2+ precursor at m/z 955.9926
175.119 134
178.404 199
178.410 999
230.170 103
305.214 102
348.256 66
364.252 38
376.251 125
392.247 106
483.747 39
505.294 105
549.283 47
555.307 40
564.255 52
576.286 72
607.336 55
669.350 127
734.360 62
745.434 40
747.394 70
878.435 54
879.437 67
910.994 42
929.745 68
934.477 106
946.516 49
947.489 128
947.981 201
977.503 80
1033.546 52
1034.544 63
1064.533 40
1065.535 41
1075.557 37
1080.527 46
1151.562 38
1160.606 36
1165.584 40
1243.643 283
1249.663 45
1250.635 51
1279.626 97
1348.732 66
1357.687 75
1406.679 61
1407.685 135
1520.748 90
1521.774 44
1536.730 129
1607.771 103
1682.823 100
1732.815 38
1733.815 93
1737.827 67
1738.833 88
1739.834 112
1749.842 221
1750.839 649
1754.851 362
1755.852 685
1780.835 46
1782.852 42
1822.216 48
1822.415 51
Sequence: (+304.21)-AEQNMVSIAVGC(+57.02)ATR, probability 0.99
Modifications: a TMTpro tag on the N-terminus and carbamidomethylation on C12 | Theoretical neutral mass: 1909.9675 Da | Precursor mass error: +1.7 ppm | Intensity explained: 16% | From protein: Transketolase (TKT, P29401) | Residues: 365-379
Assigned peaks:
ion	m/z
y1	175.12
cleaved tag	305.21
a1	348.26
b1	376.25
b2	505.29
y5	564.26
y7	734.36
b4	747.39
b5	878.44
y9	934.48
b6	977.50
y10	1033.55
y10 isotope	1034.54
b7	1064.53
b7 isotope	1065.54
y13	1406.68

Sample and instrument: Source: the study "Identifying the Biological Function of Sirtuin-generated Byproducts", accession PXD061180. The sample originates from Homo sapiens. Digestion was done with trypsin. Peptides were fragmented with HCD and the spectra were recorded on Orbitrap Fusion Lumos.